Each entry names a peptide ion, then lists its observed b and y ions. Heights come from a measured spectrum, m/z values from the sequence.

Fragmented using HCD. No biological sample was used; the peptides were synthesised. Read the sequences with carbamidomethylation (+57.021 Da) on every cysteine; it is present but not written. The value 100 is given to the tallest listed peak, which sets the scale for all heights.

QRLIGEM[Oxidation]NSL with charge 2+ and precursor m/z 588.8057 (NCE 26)
132.102 9 y1
219.134 34 y2
285.167 15 b2
333.177 10 y3
349.203 2 b6 2+
398.251 13 b3
422.721 21 b7 2+
479.742 31 b8 2+
511.335 100 b4
523.258 94 b9 2+
568.357 12 b5
666.276 14 y6
697.399 40 b6
844.435 51 b7
892.444 6 y8
958.477 35 b8
1045.510 13 b9
1048.546 2 y9

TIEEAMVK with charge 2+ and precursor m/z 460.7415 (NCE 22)
147.113 2 y1
215.139 27 b2
246.181 2 y2
344.182 2 b3
353.676 1 y6 2+
377.222 1 y3
410.218 5 y7 2+
448.259 3 y4
473.224 1 b4
544.261 1 b5
577.301 8 y5
675.302 1 b6
706.344 100 y6
819.428 3 y7

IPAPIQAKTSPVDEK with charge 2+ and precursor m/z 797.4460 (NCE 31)
147.113 36 y1
211.144 28 b2
276.155 18 y2
282.181 23 b3
391.182 16 y3
587.304 14 y5
656.859 100 y12 2+
659.872 12 b13 2+
674.336 16 y6
692.378 24 y13 2+
724.393 22 b14 2+
740.904 74 y14 2+
775.383 23 y7
903.478 15 y8
974.515 17 y9
1102.574 15 y10
1312.711 22 y12
1383.748 16 y13

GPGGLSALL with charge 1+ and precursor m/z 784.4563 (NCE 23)
155.081 1 b2
212.103 1 b3
245.186 1 y2
269.124 1 b4
316.223 1 y3
382.208 28 b5
403.255 2 y4
469.241 16 b6
516.339 2 y5
540.278 52 b7
573.361 2 y6
630.382 2 y7
653.362 100 b8
727.435 2 y8

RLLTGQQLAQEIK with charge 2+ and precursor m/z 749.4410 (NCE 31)
147.113 49 y1
260.197 61 y2
383.277 17 b3
399.235 18 b7 2+
455.777 25 b8 2+
491.296 29 b9 2+
517.298 14 y4
619.846 34 b11 2+
669.404 19 b6
676.388 19 b12 2+
797.463 53 b7
910.547 41 b8
981.584 63 b9
1109.643 32 b10
1238.685 100 b11
1351.769 48 b12

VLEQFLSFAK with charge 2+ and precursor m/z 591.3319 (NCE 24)
147.113 13 y1
213.160 67 b2
218.150 5 y2
342.202 11 b3
365.218 8 y3
452.250 28 y4
470.261 6 b4
485.256 13 y8 2+
541.798 17 y9 2+
565.334 32 y5
617.329 6 b5
712.403 29 y6
840.461 34 y7
969.504 100 y8
1082.588 20 y9

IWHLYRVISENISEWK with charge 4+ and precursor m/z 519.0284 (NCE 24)
147.113 4 y1
275.137 8 y4 2+
300.171 3 b2
331.679 5 y5 2+
333.192 15 y2
433.240 3 b10 3+
437.230 5 b3
462.235 17 y3
471.254 6 b11 3+
541.319 7 b8 2+
549.267 86 y4
584.835 11 b9 2+
591.981 3 y14 3+
643.000 1 b15 3+
649.356 33 b10 2+
654.007 5 y15 3+
662.351 10 y5
706.378 100 b11 2+
762.920 4 b12 2+
776.394 3 y6
968.547 2 b7
1081.630 2 b8
1297.705 2 b10

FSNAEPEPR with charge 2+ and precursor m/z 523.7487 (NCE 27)
175.119 1 y1
235.108 17 b2
249.637 1 y4 2+
272.172 24 y2
314.158 1 y5 2+
349.151 11 b3
349.677 1 y6 2+
401.214 1 y3
406.698 4 y7 2+
420.188 11 b4
450.215 3 y8 2+
498.267 100 y4
549.230 9 b5
627.310 24 y5
646.283 1 b6
698.347 18 y6
775.326 1 b7
812.390 21 y7
899.422 11 y8

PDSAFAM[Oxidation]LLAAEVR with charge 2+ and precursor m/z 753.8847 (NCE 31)
175.119 25 y1
213.087 54 b2
274.187 27 y2
300.119 60 b3
371.156 54 b4
403.230 19 y3
474.267 39 y4
518.225 27 b5
545.304 84 y5
568.810 2 y10 2+
589.262 21 b6
604.329 2 y11 2+
658.388 71 y6
736.297 9 b7
771.472 68 y7
849.381 14 b8
918.508 57 y8
962.465 9 b9
989.545 100 y9
1033.502 6 b10
1104.539 2 b11
1136.613 68 y10
1207.650 19 y11
1294.682 22 y12
1409.709 11 y13